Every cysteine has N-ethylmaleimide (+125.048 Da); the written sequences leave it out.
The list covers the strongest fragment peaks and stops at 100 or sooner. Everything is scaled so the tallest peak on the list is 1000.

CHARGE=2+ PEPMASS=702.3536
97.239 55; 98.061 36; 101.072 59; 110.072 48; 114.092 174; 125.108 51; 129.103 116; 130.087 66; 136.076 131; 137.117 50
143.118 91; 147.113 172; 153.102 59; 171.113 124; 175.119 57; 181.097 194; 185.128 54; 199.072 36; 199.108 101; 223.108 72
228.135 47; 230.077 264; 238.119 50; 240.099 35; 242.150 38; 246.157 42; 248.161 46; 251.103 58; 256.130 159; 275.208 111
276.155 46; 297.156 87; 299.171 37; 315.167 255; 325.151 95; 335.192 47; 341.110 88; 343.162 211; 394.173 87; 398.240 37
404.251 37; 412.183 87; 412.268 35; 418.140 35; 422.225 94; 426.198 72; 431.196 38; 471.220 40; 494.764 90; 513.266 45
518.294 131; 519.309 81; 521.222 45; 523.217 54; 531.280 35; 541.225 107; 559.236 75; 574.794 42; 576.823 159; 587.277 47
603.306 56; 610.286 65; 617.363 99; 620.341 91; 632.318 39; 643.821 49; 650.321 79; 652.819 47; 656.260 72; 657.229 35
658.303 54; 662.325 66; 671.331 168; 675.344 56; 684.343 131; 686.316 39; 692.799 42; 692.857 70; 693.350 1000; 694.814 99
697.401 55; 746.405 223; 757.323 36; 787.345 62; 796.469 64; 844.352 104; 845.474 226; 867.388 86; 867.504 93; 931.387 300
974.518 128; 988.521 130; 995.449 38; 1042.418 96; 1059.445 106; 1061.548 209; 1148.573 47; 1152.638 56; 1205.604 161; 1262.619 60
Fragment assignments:
m/z 147.113: y1
m/z 275.208: y2
m/z 404.251: y3
m/z 518.294: y4
m/z 617.363: y5
m/z 746.405: y6
m/z 845.474: y7
m/z 974.518: y8
m/z 1061.548: y9
m/z 531.280: y9^2
m/z 1148.573: y10
m/z 574.794: y10^2
m/z 1205.604: y11
m/z 603.306: y11^2
m/z 1262.619: y12
m/z 199.108: b2
m/z 256.130: b3
m/z 343.162: b4
m/z 559.236: b6
m/z 658.303: b7
m/z 787.345: b8
m/z 129.103: y1-H2O
m/z 130.087: y1-NH3
m/z 181.097: b2-H2O
m/z 238.119: b3-H2O
m/z 325.151: b4-H2O
m/z 412.183: b5-H2O
m/z 541.225: b6-H2O
m/z 114.092: a1
m/z 171.113: a2
m/z 228.135: a3
m/z 315.167: a4
m/z 693.350: prec-H2O^2
Candidates:
* [Acetyl]-VGGSSEVEVNEKK (confidence 85%)
PTMs: acetylation on the N-terminus
Elemental formula: C58H98N16O24
Precursor error: -1.0 ppm
Share of listed intensity explained: 49%
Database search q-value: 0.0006
Species: Drosophila melanogaster
Order taken from the database: none

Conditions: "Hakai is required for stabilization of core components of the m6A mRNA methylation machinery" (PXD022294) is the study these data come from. The biological source of the sample is Drosophila melanogaster. Experimental condition: strain: S2R+; material: cells; silac mix: Hakai knockdown (heavy) vs lacZ control knockdown (light), forward. Protease used: trypsin. Recorded with HCD fragmentation (instrument: Q Exactive Plus).